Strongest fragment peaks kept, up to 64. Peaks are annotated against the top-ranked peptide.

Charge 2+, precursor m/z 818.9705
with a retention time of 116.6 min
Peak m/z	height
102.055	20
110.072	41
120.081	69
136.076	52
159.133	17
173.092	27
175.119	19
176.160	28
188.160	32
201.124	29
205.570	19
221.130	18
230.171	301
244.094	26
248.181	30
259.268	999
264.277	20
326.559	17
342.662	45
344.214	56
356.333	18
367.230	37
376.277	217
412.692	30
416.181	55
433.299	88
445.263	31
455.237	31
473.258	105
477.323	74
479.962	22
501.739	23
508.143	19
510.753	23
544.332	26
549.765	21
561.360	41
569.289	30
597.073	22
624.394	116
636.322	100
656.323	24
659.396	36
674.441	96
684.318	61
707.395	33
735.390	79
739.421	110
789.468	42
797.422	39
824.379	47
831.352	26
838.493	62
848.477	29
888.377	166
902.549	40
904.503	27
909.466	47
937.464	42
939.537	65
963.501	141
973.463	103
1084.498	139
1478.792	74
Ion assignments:
| m/z | ion |
|---|---|
| 376.277 | y1 +K[+229.1629] |
| 433.299 | y2 +G |
| 561.360 | y3 +Q |
| 674.441 | y4 +I |
| 789.468 | y5 +D |
| 902.549 | y6 +L |
| 344.214 | b1 +[+229.1629]-N |
| 473.258 | b2 +E |
| 636.322 | b3 +Y |
| 735.390 | b4 +V |
| 848.477 | b5 +L |
| 963.501 | b6 +D |
| 544.332 | y3-NH3 |
| 445.263 | a2 |
| 707.395 | a4 |
| 102.055 | immonium E |
| 136.076 | immonium Y |
| 230.171 | tag ion |
Matches:
- [+229.1629]-NEYVLDIQGK[+229.1629]	firm
Modified residues: a TMT 6/10/11-plex tag on the N-terminus and a TMT 6/10/11-plex tag on K10 | Chemical formula: C68[13C]8H123N15[15N]2O22 | Explained intensity: 33% | Source protein: Aspartate--tRNA(Asp/Asn) ligase (aspS, O32038) | Protein's organism: Bacillus subtilis

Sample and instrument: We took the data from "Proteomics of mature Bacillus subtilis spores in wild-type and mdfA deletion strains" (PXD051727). Species of origin: Bacillus subtilis PY79. Sample conditions: strain: PY79; material: mature spores; extract: high pH reversed-phase peptide fraction; fraction: 3. Protease for the digest: trypsin. The instrument used was Orbitrap Fusion.